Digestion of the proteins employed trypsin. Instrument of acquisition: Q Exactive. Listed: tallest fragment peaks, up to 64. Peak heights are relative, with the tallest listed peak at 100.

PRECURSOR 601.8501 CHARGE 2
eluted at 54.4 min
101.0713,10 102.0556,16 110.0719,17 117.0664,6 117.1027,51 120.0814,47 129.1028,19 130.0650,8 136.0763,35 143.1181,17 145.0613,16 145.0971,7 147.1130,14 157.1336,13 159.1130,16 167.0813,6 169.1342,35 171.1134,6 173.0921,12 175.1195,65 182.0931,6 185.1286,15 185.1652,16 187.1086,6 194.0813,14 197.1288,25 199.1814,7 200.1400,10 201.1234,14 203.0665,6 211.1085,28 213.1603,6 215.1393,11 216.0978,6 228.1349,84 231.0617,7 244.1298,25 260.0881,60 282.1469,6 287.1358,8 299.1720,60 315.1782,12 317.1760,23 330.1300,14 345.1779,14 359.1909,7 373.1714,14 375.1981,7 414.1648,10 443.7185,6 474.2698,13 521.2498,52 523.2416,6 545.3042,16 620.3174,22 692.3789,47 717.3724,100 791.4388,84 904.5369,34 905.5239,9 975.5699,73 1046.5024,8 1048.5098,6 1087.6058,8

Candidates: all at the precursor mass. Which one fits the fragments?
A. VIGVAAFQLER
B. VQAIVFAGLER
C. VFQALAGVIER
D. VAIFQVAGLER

Result: B, VQAIVFAGLER. Matched b and y ions per candidate: 4 for A, 9 for B, 2 for C and 4 for D.

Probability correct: 99%
Fragment ions: {"y1": 175.1195, "y4": 474.2698, "y5": 545.3042, "y6": 692.3789, "y7": 791.4388, "y8": 904.5369, "y9": 975.5699, "b2": 228.1349, "b3": 299.1720, "y2-NH3": 287.1358, "b2-NH3": 211.1085, "b3-NH3": 282.1469, "a2": 200.1400, "internal GL-CO": 143.1181, "internal AI-CO": 157.1336, "internal GL": 171.1134, "internal AI": 185.1286, "internal IV-CO": 185.1652, "internal IV": 213.1603, "imm. Q": 101.0713, "imm. E": 102.0556, "imm. F": 120.0814}